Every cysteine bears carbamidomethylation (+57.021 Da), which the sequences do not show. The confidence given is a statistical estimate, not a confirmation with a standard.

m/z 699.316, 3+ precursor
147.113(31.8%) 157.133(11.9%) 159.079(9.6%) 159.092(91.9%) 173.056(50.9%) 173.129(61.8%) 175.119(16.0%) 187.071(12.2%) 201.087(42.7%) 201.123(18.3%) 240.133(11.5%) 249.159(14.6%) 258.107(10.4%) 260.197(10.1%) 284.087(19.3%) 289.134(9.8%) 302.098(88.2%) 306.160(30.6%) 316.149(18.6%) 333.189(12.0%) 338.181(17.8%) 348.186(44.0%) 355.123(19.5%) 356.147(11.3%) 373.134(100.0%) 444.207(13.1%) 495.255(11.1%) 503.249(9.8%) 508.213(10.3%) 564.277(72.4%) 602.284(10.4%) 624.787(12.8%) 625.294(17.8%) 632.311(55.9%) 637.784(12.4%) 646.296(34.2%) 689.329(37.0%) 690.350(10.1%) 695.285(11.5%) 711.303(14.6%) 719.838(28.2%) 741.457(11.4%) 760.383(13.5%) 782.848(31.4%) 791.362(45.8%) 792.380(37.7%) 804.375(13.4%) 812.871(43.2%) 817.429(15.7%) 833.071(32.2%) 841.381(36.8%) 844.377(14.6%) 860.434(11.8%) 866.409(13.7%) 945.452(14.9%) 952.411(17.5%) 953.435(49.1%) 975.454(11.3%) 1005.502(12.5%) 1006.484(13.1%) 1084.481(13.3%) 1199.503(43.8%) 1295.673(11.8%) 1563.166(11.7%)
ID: DGEAVWFGCDVGK(carb)HFNSK, firm
Modified residues: carbamylation on K13
Chemical formula: C92H130N26O29S
Monoisotopic mass: 2094.9218 Da
Protein match: Bleomycin hydrolase (BLMH, Q13867)
Explained peaks:
147.113 y1
348.186 y3
495.255 y4
632.311 y5
860.434 y7
646.296 y11(2+)
719.838 y12(2+)
812.871 y13(2+)
173.056 b2
302.098 b3
373.134 b4
637.784 y11-NH3(2+)
953.435 y16-H2O(2+)
284.087 b3-H2O
355.123 b4-H2O
187.071 int(GE)
201.087 int(EA)
258.107 int(GEA)
159.092 W immonium

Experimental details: Sample source (organism): Homo sapiens. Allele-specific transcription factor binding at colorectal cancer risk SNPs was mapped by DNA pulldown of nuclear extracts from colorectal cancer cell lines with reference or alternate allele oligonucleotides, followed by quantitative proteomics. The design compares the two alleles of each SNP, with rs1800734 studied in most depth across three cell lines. Sample conditions: strain: LoVo. Proteolysis: trypsin. The experiment used HCD for fragmentation.